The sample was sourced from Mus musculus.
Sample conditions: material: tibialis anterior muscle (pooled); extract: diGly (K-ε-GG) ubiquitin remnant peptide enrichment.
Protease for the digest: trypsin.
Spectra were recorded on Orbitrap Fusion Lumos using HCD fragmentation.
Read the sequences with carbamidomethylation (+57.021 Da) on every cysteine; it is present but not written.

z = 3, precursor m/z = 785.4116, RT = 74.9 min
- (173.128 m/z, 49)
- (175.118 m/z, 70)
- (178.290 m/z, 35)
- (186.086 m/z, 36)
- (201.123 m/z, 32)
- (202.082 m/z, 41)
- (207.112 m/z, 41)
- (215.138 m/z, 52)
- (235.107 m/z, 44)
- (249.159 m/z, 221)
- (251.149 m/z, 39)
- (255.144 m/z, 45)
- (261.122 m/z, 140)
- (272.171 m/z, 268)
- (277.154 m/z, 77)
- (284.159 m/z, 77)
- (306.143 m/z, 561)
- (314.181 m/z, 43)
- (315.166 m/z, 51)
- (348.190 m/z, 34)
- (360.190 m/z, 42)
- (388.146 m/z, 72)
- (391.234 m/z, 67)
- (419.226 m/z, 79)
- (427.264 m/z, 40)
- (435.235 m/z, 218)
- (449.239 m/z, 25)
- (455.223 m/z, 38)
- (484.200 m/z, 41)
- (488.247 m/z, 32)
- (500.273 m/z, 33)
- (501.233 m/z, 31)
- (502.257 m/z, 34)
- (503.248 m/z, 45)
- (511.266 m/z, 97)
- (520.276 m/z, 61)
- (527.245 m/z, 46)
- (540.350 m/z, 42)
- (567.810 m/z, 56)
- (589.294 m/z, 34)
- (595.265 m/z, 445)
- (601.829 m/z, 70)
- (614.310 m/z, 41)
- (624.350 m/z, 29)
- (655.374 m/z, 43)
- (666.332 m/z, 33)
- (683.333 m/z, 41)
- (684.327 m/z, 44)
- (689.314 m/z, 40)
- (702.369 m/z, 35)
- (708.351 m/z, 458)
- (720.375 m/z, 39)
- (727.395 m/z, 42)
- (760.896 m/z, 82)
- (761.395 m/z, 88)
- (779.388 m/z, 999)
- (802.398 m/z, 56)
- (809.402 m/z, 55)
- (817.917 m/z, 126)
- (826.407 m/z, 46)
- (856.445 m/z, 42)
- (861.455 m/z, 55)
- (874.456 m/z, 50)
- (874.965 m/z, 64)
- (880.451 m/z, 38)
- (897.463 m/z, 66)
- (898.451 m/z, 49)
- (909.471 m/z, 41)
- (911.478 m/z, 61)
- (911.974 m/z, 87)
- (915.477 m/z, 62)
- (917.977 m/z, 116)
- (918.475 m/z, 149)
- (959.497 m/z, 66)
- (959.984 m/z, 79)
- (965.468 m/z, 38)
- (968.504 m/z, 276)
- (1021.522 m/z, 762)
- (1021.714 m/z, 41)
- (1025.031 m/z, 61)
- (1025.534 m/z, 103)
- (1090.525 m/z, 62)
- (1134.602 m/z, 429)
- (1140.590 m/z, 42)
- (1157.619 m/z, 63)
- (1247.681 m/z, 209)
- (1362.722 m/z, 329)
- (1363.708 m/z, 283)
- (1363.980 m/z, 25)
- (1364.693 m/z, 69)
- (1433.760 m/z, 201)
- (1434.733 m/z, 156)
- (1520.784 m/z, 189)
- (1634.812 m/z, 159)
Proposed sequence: AAYLTSLNSADLLK[GG]ALCYPR
Confidence in the match: very strong, 99%
Close rivals: none
Formula: C104H168N28O32S; Calculated monoisotopic mass: 2353.2100 Da; Mass error: +1.3 ppm; Matched intensity: 79%; Bonds covered: 17 of 19; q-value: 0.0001; From protein: Myosin-4 (Myh4, Q5SX39); Taxon: Mus musculus
Peak identities: 779.388 is y6, 1021.522 is y7, 306.143 is b3, 708.351 is y5, 595.265 is y4, 1134.602 is y8, 1362.722 is y10, 968.504 is y16++, 272.171 is y2, 249.159 is YL-CO internal, 435.235 is y3, 1247.681 is y9, 1433.760 is y11, 1520.784 is y12, 1634.812 is y13, 918.475 is y15++ iso1, 261.122 is YP internal, 817.917 is y13++, 917.977 is y15++, 1025.534 is y17++ iso1, 511.266 is y7++, 761.395 is y12++ iso1, 760.896 is y12++, 959.984 is y16-NH3++, 419.226 is b4, 277.154 is YL internal, 388.146 is NSAD internal, 175.118 is y1, 391.234 is a4, 959.497 is y16-H2O++, 874.965 is y14++ iso1, 1090.525 is b11-NH3, 520.276 is b5, 1025.031 is y17++, 567.810 is y8++, 809.402 is y13-NH3++, 215.138 is LT internal, 315.166 is SLN internal, 874.456 is y14++, 173.128 is SL-CO internal, 255.144 is y2-NH3, 235.107 is AY internal, 314.181 is K[GG]A internal, 540.350 is LLK[GG]A internal, 202.082 is NS internal, 207.112 is AY-CO internal, 909.471 is y15-NH3++, 427.264 is LK[GG]A internal, 702.369 is b7-H2O, 348.190 is AYL internal, 502.257 is b5-H2O, 589.294 is b6-H2O, 201.123 is SL internal, 624.350 is y9++, 449.239 is AYLT internal